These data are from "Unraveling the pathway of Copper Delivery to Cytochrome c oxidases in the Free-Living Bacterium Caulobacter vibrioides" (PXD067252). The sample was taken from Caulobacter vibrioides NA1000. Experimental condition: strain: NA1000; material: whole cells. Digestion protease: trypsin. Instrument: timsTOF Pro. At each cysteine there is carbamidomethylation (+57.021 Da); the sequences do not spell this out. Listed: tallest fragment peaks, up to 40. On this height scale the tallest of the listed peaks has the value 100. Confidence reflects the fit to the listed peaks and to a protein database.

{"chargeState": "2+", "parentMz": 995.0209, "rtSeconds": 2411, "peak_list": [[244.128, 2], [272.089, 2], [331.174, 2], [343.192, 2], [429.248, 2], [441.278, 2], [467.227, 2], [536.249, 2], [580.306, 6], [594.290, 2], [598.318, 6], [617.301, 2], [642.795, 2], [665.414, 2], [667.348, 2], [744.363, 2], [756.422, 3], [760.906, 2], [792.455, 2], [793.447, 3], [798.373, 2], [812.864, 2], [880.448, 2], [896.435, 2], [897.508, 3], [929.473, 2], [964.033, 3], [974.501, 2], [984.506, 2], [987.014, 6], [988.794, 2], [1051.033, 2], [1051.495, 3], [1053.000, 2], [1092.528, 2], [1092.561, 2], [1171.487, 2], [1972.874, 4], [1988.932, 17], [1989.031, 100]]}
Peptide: PQASTISVLVVDDQLTM[Oxidation]R
Conf.: 0.60
Identified fragments: 1092.528 is y9 | 598.318 is b6 | 897.508 is b9 | 929.473 is y8-CH4SO | 467.227 is b5-H2O | 580.306 is b6-H2O | 667.348 is b7-H2O | 1989.031 is p